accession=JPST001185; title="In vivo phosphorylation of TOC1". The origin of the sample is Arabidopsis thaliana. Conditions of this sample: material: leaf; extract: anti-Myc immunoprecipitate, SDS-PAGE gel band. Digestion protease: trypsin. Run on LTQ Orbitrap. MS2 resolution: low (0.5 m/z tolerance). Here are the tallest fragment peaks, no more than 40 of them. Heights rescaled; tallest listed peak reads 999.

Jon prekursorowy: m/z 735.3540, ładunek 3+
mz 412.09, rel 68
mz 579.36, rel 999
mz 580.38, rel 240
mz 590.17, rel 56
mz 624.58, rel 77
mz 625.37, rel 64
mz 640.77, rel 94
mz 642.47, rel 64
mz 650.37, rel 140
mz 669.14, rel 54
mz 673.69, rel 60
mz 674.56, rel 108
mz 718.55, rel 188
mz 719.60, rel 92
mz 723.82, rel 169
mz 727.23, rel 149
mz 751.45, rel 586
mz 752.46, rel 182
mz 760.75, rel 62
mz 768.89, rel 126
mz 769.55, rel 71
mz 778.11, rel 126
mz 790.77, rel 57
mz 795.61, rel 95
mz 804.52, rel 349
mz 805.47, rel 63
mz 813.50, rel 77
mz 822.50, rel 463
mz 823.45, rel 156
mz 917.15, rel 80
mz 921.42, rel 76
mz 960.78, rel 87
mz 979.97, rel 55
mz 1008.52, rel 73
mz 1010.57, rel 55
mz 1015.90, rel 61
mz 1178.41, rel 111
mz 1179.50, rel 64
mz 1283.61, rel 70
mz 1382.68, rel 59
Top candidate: GNLSHQEN[Deamidated]EWSVATAPVHAR, uncertain; else GNLSHQ[Deamidated]ENEWSVATAPVHAR, outside chance; else GN[Deamidated]LSHQENEWSVATAPVHAR, outside chance
Protein: Two-component response regulator-like APRR1 (APRR1, Q9LKL2)
Protein positions: 191-210
Protein's organism: Arabidopsis thaliana
Marked peaks for the first candidate: y5 at 579.36, y5 isotope at 580.38, y17^3+ at 640.77, b11^2+ at 642.47, y6 at 650.37, b13-H2O^2+ at 718.55, b13^2+ at 727.23, y7 at 751.45, y7 isotope at 752.46, b14-H2O^2+ at 768.89, b14^2+ at 778.11, b15-H2O^2+ at 804.52, b15^2+ at 813.50, y8 at 822.50, y8 isotope at 823.45, y16^2+ at 917.15, y9 at 921.42, y17^2+ at 960.78, b18^2+ at 979.97, y10 at 1008.52, b9 at 1010.57, b10-H2O at 1178.41, b11 at 1283.61, b12 at 1382.68